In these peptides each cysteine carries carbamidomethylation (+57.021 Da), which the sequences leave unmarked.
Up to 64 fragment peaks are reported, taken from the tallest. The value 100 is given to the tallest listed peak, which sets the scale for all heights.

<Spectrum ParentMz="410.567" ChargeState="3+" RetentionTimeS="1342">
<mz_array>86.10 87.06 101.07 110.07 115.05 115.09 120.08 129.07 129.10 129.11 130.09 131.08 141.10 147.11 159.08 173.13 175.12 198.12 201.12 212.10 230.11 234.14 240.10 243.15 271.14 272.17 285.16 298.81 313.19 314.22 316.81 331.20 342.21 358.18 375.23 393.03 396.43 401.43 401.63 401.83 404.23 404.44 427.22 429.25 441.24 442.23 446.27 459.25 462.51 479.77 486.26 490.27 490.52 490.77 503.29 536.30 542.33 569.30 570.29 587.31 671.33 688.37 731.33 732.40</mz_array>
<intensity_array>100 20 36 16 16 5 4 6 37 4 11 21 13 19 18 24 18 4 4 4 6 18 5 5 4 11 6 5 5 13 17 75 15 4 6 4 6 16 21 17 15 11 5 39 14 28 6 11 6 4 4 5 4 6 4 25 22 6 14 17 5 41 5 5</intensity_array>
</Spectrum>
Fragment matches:
147.11 → y(1)
234.14 → y(2)
331.20 → y(3)
459.25 → y(4)
587.31 → y(5)
688.37 → y(6)
342.21 → b(2)
429.25 → b(3)
542.33 → b(4)
129.10 → y(1)-H2O
130.09 → y(1)-NH3
313.19 → y(3)-H2O
441.24 → y(4)-H2O
442.23 → y(4)-NH3
569.30 → y(5)-H2O
570.29 → y(5)-NH3
285.16 → y(5)-H2O 2+
671.33 → y(6)-NH3
314.22 → a(2)
173.13 → internal SI-CO
201.12 → internal SI
212.10 → internal TQ-H2O
230.11 → internal TQ
86.10 → imm L/I
101.07 → imm Q
Match: K[GG]VSITQQPSK, almost certain
Chemical formula: C52H92N16O18
Calculated mass: 1228.6775 Da
Explained intensity: 61%
Cleavages seen: 8 of 9
Source protein: Serine/threonine-protein kinase PLK2 (Plk2, P53351)
Protein positions: 401-410
Protein's organism: Mus musculus
Order not fixed by the main ion series: K1-V2

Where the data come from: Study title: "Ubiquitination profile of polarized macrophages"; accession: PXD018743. The specimen is from Mus musculus. Conditions of this sample: material: macrophages; treatment: vehicle (PBS); extract: K-ε-GG ubiquitin remnant peptide enrichment. Proteins were proteolysed with trypsin. Acquisition details: instrument Q Exactive, fragmentation HCD.